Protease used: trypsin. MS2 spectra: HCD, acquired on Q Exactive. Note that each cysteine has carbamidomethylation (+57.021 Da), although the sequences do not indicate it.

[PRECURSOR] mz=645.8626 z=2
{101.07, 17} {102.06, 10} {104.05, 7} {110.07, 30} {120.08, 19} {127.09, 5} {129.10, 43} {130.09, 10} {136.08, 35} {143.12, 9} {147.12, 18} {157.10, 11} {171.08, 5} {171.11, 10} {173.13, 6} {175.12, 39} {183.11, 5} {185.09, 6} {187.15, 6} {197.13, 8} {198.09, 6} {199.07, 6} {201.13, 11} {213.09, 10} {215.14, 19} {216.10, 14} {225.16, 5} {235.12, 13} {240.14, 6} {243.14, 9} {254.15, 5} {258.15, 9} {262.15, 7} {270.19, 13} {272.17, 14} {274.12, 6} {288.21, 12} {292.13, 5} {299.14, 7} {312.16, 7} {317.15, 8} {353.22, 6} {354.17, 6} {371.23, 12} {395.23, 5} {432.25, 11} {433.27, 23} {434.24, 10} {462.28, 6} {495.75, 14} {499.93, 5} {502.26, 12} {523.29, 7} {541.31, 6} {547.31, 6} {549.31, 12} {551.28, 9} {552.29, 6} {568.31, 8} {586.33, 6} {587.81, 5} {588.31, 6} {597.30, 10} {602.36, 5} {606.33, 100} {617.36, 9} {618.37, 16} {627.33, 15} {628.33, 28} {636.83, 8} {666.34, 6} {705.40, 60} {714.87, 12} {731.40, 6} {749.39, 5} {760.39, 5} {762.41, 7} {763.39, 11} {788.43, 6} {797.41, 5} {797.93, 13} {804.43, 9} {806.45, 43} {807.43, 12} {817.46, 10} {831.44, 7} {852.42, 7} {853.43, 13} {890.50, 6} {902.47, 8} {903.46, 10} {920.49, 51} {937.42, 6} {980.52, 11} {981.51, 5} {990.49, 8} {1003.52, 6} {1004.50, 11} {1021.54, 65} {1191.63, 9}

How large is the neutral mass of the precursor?
1289.711 Da, where the mass equals 2 times (m/z − 1.00728).

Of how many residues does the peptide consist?
Its length is 13 residues.

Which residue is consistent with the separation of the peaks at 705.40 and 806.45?
Peak-to-peak difference 101.05; matches threonine (T), residue mass 101.05.

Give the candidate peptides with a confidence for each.
VGITNTVGSSISR, almost certain

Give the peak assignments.
m/z 175.12: y1 +R
m/z 262.15: y2 +S
m/z 462.28: y4 +SI
m/z 549.31: y5 +S
m/z 606.33: y6 +G
m/z 705.40: y7 +V
m/z 806.45: y8 +T
m/z 920.49: y9 +N
m/z 1021.54: y10 +T
m/z 157.10: b2 +VG
m/z 270.19: b3 +I
m/z 371.23: b4 +T
m/z 586.33: b6 +NT
m/z 588.31: y6-H2O
m/z 788.43: y8-H2O
m/z 903.46: y9-NH3
m/z 1003.52: y10-H2O
m/z 502.26: y10-H2O 2+
m/z 587.81: y12-NH3 2+
m/z 129.10: a2
m/z 143.12: internal GI-CO
m/z 171.11: internal GI
m/z 173.13: internal TV-CO
m/z 183.11: internal TV-H2O
m/z 187.15: internal IT-CO
m/z 197.13: internal IT-H2O
m/z 198.09: internal TN-H2O
m/z 201.13: internal TV
m/z 215.14: internal IT
m/z 216.10: internal TN
m/z 240.14: internal TVG-H2O
m/z 258.15: internal TVG
m/z 299.14: internal TNT-H2O
m/z 317.15: internal TNT

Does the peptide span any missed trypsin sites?
No site was missed.